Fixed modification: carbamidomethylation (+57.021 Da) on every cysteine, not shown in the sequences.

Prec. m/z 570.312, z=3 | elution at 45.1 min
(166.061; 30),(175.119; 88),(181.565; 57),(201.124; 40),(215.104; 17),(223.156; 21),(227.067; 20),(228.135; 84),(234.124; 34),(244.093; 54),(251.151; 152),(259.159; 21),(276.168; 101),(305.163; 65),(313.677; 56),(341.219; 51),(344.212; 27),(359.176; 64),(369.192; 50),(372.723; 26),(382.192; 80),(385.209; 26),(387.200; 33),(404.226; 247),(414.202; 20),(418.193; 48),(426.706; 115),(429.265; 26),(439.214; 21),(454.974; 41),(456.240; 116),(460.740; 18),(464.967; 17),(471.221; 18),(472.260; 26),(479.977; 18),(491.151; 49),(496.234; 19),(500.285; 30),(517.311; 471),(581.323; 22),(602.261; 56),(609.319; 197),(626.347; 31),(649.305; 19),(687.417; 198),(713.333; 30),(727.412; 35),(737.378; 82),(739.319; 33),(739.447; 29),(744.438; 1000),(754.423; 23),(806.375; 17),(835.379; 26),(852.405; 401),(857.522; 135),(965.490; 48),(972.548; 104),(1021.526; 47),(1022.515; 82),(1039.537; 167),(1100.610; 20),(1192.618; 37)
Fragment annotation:
ion	m/z
y1 +R	175.119
y2 +T	276.168
y3 +Q	404.226
y4 +L	517.311
y4++	259.159
y5 +K(+42.01)	687.417
y5++	344.212
y6 +G	744.438
y6++	372.723
y7 +L	857.522
y7++	429.265
y8 +D	972.548
y9 +Q	1100.610
b2 +IH	251.151
b3 +M	382.192
b4 +G	439.214
b5 +K(+42.01)	609.319
b5++	305.163
b6 +Q	737.378
b6++	369.192
b7 +D	852.405
b7++	426.706
b8 +L	965.490
b9 +G	1022.515
b10 +K(+42.01)	1192.618
y3-NH3	387.200
y4-NH3	500.285
y6-NH3	727.412
b7-NH3	835.379
b7-NH3++	418.193
a2	223.156
a5	581.323
internal GK(+42.01)	228.135
internal QD	244.093
internal LGK(+42.01)	341.219
internal MGK(+42.01)	359.176
internal K(+42.01)QD	414.202
internal GK(+42.01)QD	471.221
internal HMGK(+42.01)	496.234
First choice: IHMGK(+42.01)QDLGK(+42.01)LQTR (good)
Calculated monoisotopic mass: 1707.9090 Da
Intensity explained: 81%
Backbone bonds with an ion: 12 of 13
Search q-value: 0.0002
Protein's organism: Saccharomyces cerevisiae
Observed mass: 1707.914 Da

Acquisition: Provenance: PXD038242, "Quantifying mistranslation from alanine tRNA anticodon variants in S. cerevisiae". The sample was taken from Saccharomyces cerevisiae. Sample details: material: cells; medium: medium lacking leucine and uracil. Proteins were digested with trypsin. The peptide ions were fragmented by HCD; the mass spectrometer was Orbitrap Eclipse.